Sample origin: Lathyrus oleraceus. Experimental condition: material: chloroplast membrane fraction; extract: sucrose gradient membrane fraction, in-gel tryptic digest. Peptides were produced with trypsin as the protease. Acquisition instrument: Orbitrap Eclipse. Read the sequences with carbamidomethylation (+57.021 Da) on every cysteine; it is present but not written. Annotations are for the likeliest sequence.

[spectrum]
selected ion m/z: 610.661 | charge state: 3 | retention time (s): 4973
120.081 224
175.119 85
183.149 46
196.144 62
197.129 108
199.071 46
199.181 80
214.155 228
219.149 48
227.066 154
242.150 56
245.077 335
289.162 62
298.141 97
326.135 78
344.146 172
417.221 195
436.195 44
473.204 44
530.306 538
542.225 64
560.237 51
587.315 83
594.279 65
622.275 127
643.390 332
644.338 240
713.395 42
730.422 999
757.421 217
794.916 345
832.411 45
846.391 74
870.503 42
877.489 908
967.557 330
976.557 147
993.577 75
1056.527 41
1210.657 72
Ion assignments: [(175.119, "y1"), (587.315, "y5"), (644.338, "y6"), (757.421, "y7"), (870.503, "y8"), (967.557, "y9"), (1210.657, "y11"), (794.916, "y15++"), (242.150, "b2"), (846.391, "b8-NH3"), (1056.527, "b10-NH3"), (214.155, "a2"), (436.195, "PGSHG internal"), (622.275, "PGSHGW internal")]
Assignment: QIPGSHGWPILGPLSDR
Certainty: firm, 99%
Chemical formula: C83H128N24O23; Explained intensity: 28%; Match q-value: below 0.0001; Organism: Pisum sativum; Order taken from the database: Q1-I2, P3-H6, G7-W8, P13-D16
Looks chimeric with: EDVFSILQNR (2+, m/z 610.82): b2 245.077, y2 289.162, b3 344.146, y3 417.221, y4 530.306, y5 643.390, y6 730.422, y7 877.489, y8 976.557